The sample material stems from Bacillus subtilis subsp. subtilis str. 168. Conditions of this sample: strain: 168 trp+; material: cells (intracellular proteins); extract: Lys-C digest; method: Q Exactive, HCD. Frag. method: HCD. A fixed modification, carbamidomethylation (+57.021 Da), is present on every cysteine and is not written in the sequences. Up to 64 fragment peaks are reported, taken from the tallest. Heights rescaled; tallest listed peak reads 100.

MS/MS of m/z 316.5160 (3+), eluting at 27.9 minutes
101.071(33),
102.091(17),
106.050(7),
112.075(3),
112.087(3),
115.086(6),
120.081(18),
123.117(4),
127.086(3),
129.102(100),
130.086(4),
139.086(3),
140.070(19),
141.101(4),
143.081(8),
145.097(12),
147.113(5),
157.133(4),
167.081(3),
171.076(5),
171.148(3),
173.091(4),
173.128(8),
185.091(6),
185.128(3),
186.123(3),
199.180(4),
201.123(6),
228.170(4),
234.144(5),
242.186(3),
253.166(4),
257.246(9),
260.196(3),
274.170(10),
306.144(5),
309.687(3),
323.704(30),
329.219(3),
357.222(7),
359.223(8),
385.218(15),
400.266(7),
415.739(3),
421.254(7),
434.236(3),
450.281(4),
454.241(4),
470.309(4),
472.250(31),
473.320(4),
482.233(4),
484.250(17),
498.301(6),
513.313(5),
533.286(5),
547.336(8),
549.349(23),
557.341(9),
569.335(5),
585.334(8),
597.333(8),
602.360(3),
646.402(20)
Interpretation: no confident match
Precursor neutral mass: 946.526 Da